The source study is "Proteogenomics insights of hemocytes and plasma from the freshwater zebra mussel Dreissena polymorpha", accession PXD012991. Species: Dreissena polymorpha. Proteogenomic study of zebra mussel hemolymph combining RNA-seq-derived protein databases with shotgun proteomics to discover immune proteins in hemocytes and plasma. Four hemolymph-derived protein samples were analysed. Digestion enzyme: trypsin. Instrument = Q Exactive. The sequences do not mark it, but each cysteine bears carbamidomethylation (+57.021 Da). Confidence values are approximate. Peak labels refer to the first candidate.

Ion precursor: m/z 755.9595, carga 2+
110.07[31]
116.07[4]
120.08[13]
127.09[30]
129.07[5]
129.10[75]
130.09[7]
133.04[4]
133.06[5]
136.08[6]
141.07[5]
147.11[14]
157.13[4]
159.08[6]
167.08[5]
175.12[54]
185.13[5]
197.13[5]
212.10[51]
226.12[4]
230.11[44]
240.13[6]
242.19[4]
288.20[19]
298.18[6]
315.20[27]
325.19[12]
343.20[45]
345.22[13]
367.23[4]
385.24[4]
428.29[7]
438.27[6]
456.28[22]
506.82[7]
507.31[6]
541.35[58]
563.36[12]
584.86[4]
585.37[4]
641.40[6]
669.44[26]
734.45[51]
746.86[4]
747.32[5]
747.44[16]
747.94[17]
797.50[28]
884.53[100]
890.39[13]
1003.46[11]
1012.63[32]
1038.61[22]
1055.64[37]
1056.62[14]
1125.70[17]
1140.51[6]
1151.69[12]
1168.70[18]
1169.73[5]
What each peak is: 884.53 is y8, 541.35 is y5, 175.12 is y1, 212.10 is b3-H2O, 343.20 is b4, 230.11 is b3, 1055.64 is y9, 797.50 is y7, 315.20 is a4, 669.44 is y6, 456.28 is b5, 1038.61 is y9-NH3, 747.94 is precursor-NH3²⁺ 13C, 747.44 is precursor-NH3²⁺, 345.22 is y3, 325.19 is b4-H2O, 1151.69 is y10-NH3, 428.29 is a5, 641.40 is y11²⁺, 438.27 is b5-H2O, 159.08 is b2, 197.13 is int(PV), 185.13 is int(AL), 141.07 is b2-H2O, 584.86 is y10²⁺, 157.13 is int(AL-CO), 367.23 is int(PVAV), 385.24 is int(SALL)
Top hit: ASALLK[Carbamyl]SQKPVAVR
Confidence: good, 90%
Close rivals: none in contention
Calculated mass: 1509.8991 Da; Precursor error: +3.5 ppm; Matched intensity: 59%; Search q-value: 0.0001; Source protein: Large ribosomal subunit protein eL28 (DPMN_154082, A0A9D4J8T0); Location: 116-129; Neutral mass: 1509.904 Da